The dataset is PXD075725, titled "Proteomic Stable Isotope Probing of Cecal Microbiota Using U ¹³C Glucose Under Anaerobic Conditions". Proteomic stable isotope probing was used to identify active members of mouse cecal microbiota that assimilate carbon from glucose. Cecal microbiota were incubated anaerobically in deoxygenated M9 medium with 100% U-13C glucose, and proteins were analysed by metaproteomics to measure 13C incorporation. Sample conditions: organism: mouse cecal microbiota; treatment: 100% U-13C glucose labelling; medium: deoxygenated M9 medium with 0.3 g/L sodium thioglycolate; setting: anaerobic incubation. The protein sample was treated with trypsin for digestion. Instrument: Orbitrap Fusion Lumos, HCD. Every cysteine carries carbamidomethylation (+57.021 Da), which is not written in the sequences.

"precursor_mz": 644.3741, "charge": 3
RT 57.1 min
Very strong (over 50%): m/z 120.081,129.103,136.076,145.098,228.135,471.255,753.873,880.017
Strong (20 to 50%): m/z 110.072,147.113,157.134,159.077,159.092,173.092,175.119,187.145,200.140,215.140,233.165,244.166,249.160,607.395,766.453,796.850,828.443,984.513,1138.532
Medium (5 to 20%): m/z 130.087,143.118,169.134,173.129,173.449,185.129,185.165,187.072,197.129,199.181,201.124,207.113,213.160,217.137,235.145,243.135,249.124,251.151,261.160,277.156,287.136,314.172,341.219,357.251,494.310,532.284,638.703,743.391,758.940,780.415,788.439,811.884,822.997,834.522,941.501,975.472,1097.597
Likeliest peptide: TANLLREEGLNIIHLPK [confident]
Monoisotopic mass: 1930.1000 Da
Mass error: +0.2 ppm
Explained intensity: 33%
Precursor neutral mass: 1930.100 Da
Order not fixed by the main ion series: T1-A2, L5-G9, N11-I12
Ions assigned: imm H at 110.07 | y1-H2O at 129.10 | y1-NH3 at 130.09 | a2 at 145.10 | y1 at 147.11 | b2 at 173.09 | y2 at 244.17 | b3 at 287.14 | internal NLL at 341.22 | y3 at 357.25 | y4 at 494.31 | y5 at 607.40 | precursor-NH3(3+) at 638.70 | y13(2+) at 766.45 | y14(2+) at 823.00 | y7 at 834.52 | y15(2+) at 880.02 | b9 at 984.51 | b10 at 1097.60